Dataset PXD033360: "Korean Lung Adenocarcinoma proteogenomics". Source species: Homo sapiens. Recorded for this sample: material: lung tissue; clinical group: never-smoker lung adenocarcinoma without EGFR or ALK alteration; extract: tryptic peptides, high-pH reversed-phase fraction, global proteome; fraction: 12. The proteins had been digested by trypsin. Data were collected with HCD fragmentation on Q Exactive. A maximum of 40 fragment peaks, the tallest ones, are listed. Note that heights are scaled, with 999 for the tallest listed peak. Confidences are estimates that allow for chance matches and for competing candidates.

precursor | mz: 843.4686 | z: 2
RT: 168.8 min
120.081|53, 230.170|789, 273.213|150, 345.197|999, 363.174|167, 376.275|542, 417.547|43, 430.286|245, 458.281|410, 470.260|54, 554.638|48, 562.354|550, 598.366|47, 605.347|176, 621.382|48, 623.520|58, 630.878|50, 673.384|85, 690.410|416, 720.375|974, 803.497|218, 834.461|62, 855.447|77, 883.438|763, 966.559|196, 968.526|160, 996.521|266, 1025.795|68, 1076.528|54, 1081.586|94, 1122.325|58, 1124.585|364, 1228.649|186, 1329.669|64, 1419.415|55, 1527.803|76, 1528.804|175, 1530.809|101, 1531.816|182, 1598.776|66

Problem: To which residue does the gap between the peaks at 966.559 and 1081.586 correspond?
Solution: The difference is 115.027, which corresponds to aspartate (D), residue mass 115.027.

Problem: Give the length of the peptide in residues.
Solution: Residue count: 9.

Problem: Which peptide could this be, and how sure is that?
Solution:
  (+229.16)-DIFDYIQWK(+229.16) [confident]

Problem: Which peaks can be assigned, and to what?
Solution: 345.197 is b1+, 720.375 is b4+, 230.170 is cleaved tag, 883.438 is b5+, 562.354 is y2+, 376.275 is y1+, 690.410 is y3+, 458.281 is b2+, 1124.585 is b7+, 996.521 is b6+, 430.286 is a2+, 803.497 is y4+, 966.559 is y5+, 1228.649 is y7+, 605.347 is b3+, 968.526 is a6+, 1081.586 is y6+, 673.384 is y3-NH3+, 855.447 is a5+, 834.461 is prec-H2O++, 120.081 is immonium F

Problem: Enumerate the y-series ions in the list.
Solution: y1, y2, y3, y4, y5, y6 and y7.